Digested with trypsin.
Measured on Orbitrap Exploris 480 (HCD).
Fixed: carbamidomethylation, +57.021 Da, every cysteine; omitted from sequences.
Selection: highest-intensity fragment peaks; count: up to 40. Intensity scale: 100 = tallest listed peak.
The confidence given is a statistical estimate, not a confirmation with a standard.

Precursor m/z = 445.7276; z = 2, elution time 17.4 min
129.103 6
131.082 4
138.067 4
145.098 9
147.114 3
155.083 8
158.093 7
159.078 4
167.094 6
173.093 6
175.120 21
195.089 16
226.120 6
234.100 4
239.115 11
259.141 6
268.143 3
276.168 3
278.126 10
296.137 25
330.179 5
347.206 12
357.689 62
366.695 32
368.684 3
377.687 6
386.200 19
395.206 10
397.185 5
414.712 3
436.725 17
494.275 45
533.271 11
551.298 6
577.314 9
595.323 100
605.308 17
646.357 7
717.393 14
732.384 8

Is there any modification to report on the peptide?
The answer is no.

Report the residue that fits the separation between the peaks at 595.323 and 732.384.
Difference 137.061, in line with histidine (H) (residue mass 137.059).

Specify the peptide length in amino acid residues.
8 residues long.

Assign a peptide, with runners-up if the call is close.
#1 TGHTFATR (confidence 99%)

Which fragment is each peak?
131.082 a2 | 145.098 int. AT-28 | 155.083 int. AT-18 | 158.093 y1-17 | 159.078 b2 | 167.094 int. GH-28 | 173.093 int. AT | 175.120 y1 | 195.089 int. GH | 239.115 int. HT | 259.141 y2-17 | 268.143 a3 | 276.168 y2 | 278.126 b3-18 | 296.137 b3 | 330.179 y3-17 | 347.206 y3 | 357.689 y6-18^2 | 366.695 y6^2 | 386.200 y7-18^2 | 395.206 y7^2 | 397.185 b4 | 436.725 p-18^2 | 494.275 y4 | 577.314 y5-18 | 595.323 y5 | 732.384 y6